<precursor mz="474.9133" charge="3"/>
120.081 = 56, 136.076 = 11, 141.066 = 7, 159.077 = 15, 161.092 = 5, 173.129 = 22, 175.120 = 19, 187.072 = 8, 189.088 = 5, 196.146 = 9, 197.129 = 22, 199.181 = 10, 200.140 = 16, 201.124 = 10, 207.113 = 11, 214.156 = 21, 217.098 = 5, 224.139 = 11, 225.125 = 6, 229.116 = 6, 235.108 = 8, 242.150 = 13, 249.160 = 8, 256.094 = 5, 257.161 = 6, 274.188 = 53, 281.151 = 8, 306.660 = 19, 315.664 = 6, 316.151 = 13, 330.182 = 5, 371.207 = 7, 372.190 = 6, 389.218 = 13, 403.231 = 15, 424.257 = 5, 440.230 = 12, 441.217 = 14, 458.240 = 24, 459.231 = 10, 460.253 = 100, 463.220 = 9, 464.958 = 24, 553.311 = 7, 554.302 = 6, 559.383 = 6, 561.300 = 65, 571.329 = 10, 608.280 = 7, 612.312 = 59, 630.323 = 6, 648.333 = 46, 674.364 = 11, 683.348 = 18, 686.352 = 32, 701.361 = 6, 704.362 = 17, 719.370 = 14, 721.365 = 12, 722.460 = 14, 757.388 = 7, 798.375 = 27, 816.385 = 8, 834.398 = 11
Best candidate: QLFSIDASTGEVR (0.99)
Theoretical neutral mass: 1421.7151 Da; Error: +2.1 ppm; Intensity explained: 67%; Backbone bonds with an ion: 10 of 12; Measured neutral mass: 1421.718 Da; Residues whose order the peaks leave open: Q1-L2, S4-I5
Fragment annotation:
120.081 Imm-F
141.066 int. AS-H2O
159.077 int. AS
161.092 int. ST-CO
173.129 int. SI-CO
175.120 y1+
187.072 int. DA
189.088 int. ST
201.124 int. SI
207.113 int. FS-CO
214.156 a2+
217.098 int. FS-H2O
224.139 b2-H2O+
225.125 b2-NH3+
235.108 int. FS
242.150 b2+
257.161 y2-NH3+
274.188 y2+
281.151 y5++
315.664 y6-H2O++
316.151 int. SID
371.207 b3-H2O+
372.190 b3-NH3+
389.218 b3+
403.231 y3+
458.240 b4-H2O+
460.253 y4+
463.220 int. FSID
561.300 y5+
571.329 b5-H2O+
630.323 y6-H2O+
648.333 y6+
686.352 b6-H2O+
701.361 y7-H2O+
704.362 b6+
719.370 y7+
757.388 b7-H2O+
816.385 y8-H2O+
834.398 y8+

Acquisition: Sample origin: Homo sapiens. For digestion, trypsin was used. Fragmentation = HCD.